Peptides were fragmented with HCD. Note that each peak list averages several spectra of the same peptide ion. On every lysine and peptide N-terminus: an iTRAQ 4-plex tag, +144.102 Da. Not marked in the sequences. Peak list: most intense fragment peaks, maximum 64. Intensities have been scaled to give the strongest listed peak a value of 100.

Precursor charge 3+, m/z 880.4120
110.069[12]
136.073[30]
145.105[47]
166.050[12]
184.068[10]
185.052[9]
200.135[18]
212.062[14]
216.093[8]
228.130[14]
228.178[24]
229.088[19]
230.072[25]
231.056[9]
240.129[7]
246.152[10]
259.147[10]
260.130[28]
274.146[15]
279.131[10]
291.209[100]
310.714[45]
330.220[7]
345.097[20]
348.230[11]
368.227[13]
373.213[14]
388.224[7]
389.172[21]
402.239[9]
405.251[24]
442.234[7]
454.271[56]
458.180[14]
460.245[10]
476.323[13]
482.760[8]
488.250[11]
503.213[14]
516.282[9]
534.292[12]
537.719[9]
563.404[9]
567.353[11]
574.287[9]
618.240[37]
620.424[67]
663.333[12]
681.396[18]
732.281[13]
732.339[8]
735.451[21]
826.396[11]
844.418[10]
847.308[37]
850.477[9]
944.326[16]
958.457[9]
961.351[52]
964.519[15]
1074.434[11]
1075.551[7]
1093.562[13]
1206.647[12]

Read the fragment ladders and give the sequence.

The precursor ion (m/z 880.4120, charge 3+) has a neutral mass of 2638.214 Da.

For the y series, read from the C-terminus and start from water plus a proton (19.018):
y1 291.209: +272.191 = K(+144.10)
y2 563.404: +272.195 = K(+144.10)
y3 620.424: +57.020 = G
y4 735.451: +115.027 = D
y5 850.477: +115.026 = D
y6 964.519: +114.042 = N
y7 1093.562: +129.043 = E
y8 1206.647: +113.085 = L/I
Difference between MH+ and the last y ion: 1432.57 = a gap, left open

Here is the b series, read from the N-terminus and starting from a proton (1.007):
b1 274.146: +273.139 = E with the terminal +144.10
b2 389.172: +115.026 = D
b3 503.213: +114.041 = N
b4 618.240: +115.027 = D
b5 732.281: +114.041 = N
b6 847.308: +115.027 = D
b7 961.351: +114.043 = N
b8 1074.434: +113.083 = L/I

Joining the ladders at b 1074.434 and y 1206.647: 359.15 = a gap, left open

Combined: EDNDNDNL[gap 359.15]LENDDGKK. These steps give only the mass of each gap. L = Leu or Ile.

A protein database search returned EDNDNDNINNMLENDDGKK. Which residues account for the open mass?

359.15 = NNM (calculated 359.126)
Total: 2638.214 Da calculated, 2638.214 Da from the precursor.

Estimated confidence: very strong, 99%
Fragment ions:
intact tag 145.105
NI-28 internal 200.135
NI internal 228.130
NN internal 229.088
DN internal 230.072
DD internal 231.056
a1 246.152
b1 274.146
y1 291.209
y3^2 310.714
GK internal 330.220
DND internal 345.097
y4^2 368.227
b2 389.172
y6^2 482.760
b3 503.213
y2 563.404
b4 618.240
y3 620.424
b5 732.281
y4 735.451
b6 847.308
y5 850.477
b7-17 944.326
b7 961.351
y6 964.519
b8 1074.434
y7-18 1075.551
y7 1093.562
y8 1206.647